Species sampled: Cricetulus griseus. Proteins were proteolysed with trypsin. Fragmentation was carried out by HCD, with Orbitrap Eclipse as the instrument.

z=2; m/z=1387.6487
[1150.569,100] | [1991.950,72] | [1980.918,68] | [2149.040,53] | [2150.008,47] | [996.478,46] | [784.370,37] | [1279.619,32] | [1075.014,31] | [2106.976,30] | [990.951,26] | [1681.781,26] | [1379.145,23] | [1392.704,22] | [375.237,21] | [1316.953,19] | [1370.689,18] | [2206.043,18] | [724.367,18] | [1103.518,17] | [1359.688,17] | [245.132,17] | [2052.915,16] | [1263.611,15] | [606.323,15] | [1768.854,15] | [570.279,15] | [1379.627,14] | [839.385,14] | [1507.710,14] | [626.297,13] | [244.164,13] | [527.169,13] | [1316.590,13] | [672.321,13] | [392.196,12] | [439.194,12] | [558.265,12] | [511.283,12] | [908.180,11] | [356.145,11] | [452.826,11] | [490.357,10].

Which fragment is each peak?
375.237 → y3 +LSR
724.367 → y6 +SFD
839.385 → y7 +D
1150.569 → y10 +PTL
1279.619 → y11 +E
1392.704 → y12 +L
1507.710 → y13 +D
1768.854 → y15 +NF
1980.918 → y17 +PD
990.951 → y17^2
2149.040 → y19 +PA
1075.014 → y19^2
245.132 → b2 +ML
392.196 → b3 +F
626.297 → b5 +FS
1379.145 → p-NH3^2

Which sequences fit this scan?
MLFFSPAPDNFDLEPTLDSFDLSR (almost certain, 99%)

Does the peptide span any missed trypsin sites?
Zero.

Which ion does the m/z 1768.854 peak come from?
The ion y15 gives the peak at m/z 1768.854; it corresponds to the last 15 residues (NFDLEPTLDSFDLSR), charge 1+.

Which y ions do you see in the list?
y3, y6, y7, y10, y11, y12, y13, y15, y17 and y19.

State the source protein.
Selenocysteine-specific elongation factor (Eefsec, A0A9J7GFX1), residues 334 to 357; it is shared, with other genes numbering 1.